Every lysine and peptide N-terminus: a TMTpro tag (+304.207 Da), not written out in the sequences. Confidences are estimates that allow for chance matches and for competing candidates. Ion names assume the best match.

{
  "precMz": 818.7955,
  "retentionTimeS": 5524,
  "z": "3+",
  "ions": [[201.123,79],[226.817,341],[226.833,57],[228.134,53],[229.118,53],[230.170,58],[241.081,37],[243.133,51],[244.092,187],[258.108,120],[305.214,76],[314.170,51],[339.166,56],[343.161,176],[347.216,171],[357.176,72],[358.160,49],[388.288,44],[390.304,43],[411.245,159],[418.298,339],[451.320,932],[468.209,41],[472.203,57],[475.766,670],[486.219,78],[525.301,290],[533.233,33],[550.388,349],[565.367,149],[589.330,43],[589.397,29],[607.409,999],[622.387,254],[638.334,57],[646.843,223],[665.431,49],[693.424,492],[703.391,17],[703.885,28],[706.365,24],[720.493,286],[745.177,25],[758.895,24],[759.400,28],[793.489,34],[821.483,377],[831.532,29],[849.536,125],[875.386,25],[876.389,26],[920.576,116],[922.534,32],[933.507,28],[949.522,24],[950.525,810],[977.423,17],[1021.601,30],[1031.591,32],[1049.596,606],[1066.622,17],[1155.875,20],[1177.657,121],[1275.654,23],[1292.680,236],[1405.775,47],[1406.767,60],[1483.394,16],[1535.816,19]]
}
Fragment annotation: 451.320 y1 | 550.388 y2 | 607.409 y3 | 720.493 y4 | 849.536 y5 | 920.576 y6 | 703.391 y10 2+ | 418.298 b1 | 565.367 b2 | 622.387 b3 | 693.424 b4 | 821.483 b5 | 950.525 b6 | 1049.596 b7 | 1177.657 b8 | 1292.680 b9 | 1405.775 b10 | 589.397 y3-H2O | 831.532 y5-H2O | 933.507 b6-NH3 | 1031.591 b7-H2O | 1275.654 b9-NH3 | 390.304 a1 | 665.431 a4 | 793.489 a5 | 922.534 a6 | 1021.601 a7 | 201.123 internal EV-CO | 228.134 internal VQ | 229.118 internal EV | 243.133 internal IE | 244.092 internal QD | 258.108 internal QE | 314.170 internal IEA | 339.166 internal QEV-H2O | 343.161 internal VQD | 357.176 internal QEV | 358.160 internal DIE | 472.203 internal EVQD | 486.219 internal QDIE | 305.214 tag ion | 1406.767 b10 isotope
Best match: IFGAQEVQDIEAELGVK, 99%
Modified residues: only the fixed ones | Formula: C98[13C]14H182N22[15N]4O34 | Calculated mass: 2453.3663 Da | Error: -0.7 ppm | Share of listed intensity explained: 76% | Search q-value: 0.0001 | Protein: Pyruvate dehydrogenase E1 component (ace, Q6MQR6) | Measured neutral mass: 2453.365 Da

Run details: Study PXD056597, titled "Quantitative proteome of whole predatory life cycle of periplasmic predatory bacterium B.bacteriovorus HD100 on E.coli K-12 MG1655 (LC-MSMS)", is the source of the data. The origin of the sample is Bdellovibrio bacteriovorus HD100. Recorded for this sample: strain: HD100 and K-12 MG1655; material: cell pellet; genotype: wild type; medium: Ca/HEPES buffer. Peptides were produced with trypsin as the protease. Instrument: Orbitrap Fusion Lumos.